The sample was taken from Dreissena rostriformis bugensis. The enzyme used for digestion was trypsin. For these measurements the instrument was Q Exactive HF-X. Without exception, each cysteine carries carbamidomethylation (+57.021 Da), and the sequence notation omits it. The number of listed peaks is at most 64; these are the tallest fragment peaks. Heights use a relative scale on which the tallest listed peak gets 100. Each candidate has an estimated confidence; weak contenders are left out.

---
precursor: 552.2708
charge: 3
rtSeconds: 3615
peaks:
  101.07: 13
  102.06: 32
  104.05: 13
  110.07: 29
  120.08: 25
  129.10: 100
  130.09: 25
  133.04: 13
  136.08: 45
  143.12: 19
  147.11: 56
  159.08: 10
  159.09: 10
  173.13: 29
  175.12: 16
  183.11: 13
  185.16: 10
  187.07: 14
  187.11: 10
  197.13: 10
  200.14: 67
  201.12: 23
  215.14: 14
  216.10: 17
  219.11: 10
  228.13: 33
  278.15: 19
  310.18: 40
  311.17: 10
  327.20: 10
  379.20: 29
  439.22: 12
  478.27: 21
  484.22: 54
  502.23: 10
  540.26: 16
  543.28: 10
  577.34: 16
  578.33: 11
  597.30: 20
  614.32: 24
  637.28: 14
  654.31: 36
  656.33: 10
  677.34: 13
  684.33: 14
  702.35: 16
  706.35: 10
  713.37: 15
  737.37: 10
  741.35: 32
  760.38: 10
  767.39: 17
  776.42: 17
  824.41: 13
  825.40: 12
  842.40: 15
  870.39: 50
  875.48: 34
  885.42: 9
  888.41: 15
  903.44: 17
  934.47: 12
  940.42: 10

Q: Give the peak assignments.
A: {"147.11": "y1", "310.18": "y2", "439.22": "y3", "540.26": "y4", "654.31": "y5", "767.39": "y6", "502.23": "b4", "888.41": "b8", "129.10": "y1-H2O", "130.09": "y1-NH3", "637.28": "y5-NH3", "484.22": "b4-H2O", "597.30": "b5-H2O", "684.33": "b6-H2O", "741.35": "b7-H2O", "870.39": "b8-H2O", "102.06": "a1", "136.08": "Y immonium"}

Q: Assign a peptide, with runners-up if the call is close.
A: ETDRLSGELNTEYK, probability 99%

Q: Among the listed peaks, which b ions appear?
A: b4 and b8.

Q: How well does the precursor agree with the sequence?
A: The error is +3.6 ppm, given a calculated m/z of 552.2688.

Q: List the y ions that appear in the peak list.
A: y1, y2, y3, y4, y5 and y6.

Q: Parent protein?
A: Voltage-dependent anion-selective channel protein 2 (DPMN_181893, A0A9D4DEK2, Dreissena polymorpha), residues 49 to 62.